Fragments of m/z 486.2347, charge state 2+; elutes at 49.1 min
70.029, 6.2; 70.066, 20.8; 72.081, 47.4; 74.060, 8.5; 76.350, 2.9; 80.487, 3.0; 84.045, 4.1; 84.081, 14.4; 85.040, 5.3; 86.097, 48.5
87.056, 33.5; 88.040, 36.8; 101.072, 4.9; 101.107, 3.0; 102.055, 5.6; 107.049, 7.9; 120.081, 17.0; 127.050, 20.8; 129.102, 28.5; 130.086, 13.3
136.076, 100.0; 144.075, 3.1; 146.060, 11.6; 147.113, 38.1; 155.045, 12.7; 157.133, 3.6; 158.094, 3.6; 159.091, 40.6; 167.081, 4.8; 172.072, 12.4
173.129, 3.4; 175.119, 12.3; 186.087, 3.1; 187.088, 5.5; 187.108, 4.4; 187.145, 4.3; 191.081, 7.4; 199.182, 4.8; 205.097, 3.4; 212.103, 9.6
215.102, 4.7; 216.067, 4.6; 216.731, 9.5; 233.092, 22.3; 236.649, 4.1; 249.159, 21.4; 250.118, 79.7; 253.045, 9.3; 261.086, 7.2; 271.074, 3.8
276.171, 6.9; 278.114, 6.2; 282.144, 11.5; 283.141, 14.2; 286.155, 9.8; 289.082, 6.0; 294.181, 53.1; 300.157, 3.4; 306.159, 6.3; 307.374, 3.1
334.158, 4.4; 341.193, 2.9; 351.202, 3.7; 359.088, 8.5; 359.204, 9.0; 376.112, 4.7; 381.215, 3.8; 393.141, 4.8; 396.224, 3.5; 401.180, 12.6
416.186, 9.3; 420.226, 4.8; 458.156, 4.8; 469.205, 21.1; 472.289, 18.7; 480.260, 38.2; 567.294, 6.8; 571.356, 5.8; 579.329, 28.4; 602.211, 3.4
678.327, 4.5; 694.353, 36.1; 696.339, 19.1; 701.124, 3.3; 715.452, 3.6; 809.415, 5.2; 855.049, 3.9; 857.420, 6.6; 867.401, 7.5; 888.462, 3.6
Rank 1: NYDVWFK
Probability correct: 99%
Alternative assignments: none in contention
Chemical formula: C48H62N10O12
Precursor mass error: -0.0 ppm
Intensity explained: 57%
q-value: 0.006
Source protein: VWFD domain-containing protein (CAUS1442_LOCUS2812, A0A7R9WQ56)
Residues: 876-882
Taxon: Craspedostauros australis
Explained peaks: 136.076 imm(Y) | 250.118 a2 | 294.181 y2 | 72.081 imm(V) | 159.091 imm(W) | 480.260 y3 | 147.113 y1 | 88.040 imm(D) | 694.353 y5 | 87.056 a1 | 129.102 y1-H2O | 579.329 y4 | 120.081 imm(F) | 84.081 imm(K-NH3) | 130.086 y1-NH3 | 401.180 internal DVW | 286.155 internal VW | 261.086 b2-NH3 | 276.171 y2-H2O | 857.420 y6 | 306.159 internal WF-CO | 278.114 b2 | 393.141 b3 | 215.102 internal DV | 376.112 b3-NH3 | 187.108 internal DV-CO | 334.158 internal WF | 101.107 imm(K)

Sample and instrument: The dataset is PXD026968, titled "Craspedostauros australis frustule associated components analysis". Sample from Craspedostauros australis. Sample details: material: frustule (cell wall) extract. For digestion, trypsin was used. MS/MS acquired on Q Exactive HF.